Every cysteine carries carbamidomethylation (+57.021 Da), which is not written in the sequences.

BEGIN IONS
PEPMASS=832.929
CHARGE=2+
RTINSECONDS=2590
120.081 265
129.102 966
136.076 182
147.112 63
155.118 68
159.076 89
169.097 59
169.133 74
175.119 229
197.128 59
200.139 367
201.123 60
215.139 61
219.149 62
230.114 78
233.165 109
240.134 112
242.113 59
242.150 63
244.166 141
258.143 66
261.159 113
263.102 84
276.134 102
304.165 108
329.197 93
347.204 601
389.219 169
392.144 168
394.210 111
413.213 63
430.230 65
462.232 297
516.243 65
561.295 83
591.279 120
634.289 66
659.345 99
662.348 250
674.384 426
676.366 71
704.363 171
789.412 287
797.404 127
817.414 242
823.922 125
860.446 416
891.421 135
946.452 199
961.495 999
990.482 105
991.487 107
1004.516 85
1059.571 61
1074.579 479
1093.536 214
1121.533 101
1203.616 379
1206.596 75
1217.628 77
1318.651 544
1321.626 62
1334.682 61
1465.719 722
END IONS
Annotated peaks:
ion	m/z
y1	175.119
y5	561.295
y6	674.384
y7	789.412
y8	860.446
y9	961.495
y10	1074.579
y13	1465.719
y14 2+	797.404
b2	200.139
b3	347.204
b4	462.232
b5	591.279
b6	704.363
b9	991.487
b11	1203.616
b12	1318.651
b3-H2O	329.197
a6	676.366
p-H2O 2+	823.922
int LT-H2O	197.128
int LT	215.139
int FD	263.102
int FDE	392.144
immonium F	120.081
Match: AKFDELTADLVDATR
Reliability: 0.99
Modified residues: none
Formula: C72H117N19O26
Calculated monoisotopic mass: 1663.8417 Da
Explained intensity: 60%
Backbone bonds with an ion: 13 of 14
Order not shown by the fragments: A13-T14

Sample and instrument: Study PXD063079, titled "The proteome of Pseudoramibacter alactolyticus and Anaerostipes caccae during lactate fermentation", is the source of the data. The study covers Anaerostipes caccae and Pseudoramibacter alactolyticus. The sample: material: cells; time: mid-exponential phase. Digestion: trypsin. The fragmentation method was HCD, and the measurements were made on Q Exactive.